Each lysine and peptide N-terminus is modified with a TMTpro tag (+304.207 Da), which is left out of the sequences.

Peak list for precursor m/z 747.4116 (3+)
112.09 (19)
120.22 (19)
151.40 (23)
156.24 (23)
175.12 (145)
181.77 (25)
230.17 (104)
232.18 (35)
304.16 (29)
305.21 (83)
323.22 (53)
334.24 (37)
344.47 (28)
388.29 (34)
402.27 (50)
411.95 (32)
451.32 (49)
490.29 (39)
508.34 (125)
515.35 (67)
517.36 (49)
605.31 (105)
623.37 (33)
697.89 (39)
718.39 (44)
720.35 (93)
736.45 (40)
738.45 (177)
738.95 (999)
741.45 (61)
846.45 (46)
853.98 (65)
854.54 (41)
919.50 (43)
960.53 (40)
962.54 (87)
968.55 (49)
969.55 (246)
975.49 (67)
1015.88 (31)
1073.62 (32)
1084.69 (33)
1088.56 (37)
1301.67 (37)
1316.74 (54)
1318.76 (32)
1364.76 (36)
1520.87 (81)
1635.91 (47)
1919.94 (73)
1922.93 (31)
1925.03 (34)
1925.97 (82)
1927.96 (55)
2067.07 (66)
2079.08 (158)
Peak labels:
* 112.09 = imm(R-NH3)
* 175.12 = y1
* 304.16 = y2
* 305.21 = intact tag
* 334.24 = a1
* 490.29 = b2
* 605.31 = b3
* 697.89 = b7 2+
* 718.39 = y6
* 720.35 = b4
* 846.45 = y7
* 853.98 = b10 2+
* 919.50 = b11 2+
* 975.49 = y8
* 1520.87 = y10
* 1635.91 = b9
Call: GQDDLKEQLAMVER
Estimated confidence: near certain
Runners-up: -
Molecular formula: C83[13C]14H164N22[15N]4O31S; Monoisotopic mass: 2239.2128 Da; Precursor error: +0.1 ppm; Taxon: Mus musculus; Observed mass: 2239.213 Da

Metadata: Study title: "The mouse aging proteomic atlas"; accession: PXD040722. The analysed material came from Mus musculus. Experimental condition: strain: C57BL/6J; genotype: wild type; mixed in run: ages 6, 15, 24 and 30 months. Digestion was done with trypsin. Acquisition instrument: Orbitrap Fusion Lumos.